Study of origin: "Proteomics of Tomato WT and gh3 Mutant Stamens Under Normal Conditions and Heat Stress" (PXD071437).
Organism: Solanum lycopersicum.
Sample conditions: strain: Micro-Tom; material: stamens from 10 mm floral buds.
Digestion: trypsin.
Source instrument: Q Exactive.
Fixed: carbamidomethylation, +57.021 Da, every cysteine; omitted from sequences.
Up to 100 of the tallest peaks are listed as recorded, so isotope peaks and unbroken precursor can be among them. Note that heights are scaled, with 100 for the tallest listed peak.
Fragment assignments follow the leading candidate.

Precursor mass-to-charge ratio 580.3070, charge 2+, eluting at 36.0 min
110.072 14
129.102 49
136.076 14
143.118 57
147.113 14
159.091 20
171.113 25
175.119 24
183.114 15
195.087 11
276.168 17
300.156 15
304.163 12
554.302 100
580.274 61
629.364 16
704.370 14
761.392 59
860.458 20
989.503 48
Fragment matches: 143.118 -> a2, 171.113 -> b2, 175.119 -> y1, 276.168 -> y2, 300.156 -> b3, 704.370 -> y6, 761.392 -> y7, 860.458 -> y8, 989.503 -> y9
Likeliest peptide: AVEVGNSNLTR
Reliability: 99%
Other contenders: none found
Modifications: none | Formula: C47H82N16O18 | Calculated monoisotopic mass: 1158.5993 Da | Matched intensity: 46% | Bond coverage: 6 of 10 | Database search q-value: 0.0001 | Source protein: Uncharacterized protein (LOC101267106, A0A3Q7FZB4) | Protein positions: 11-21 | Neutral mass: 1158.599 Da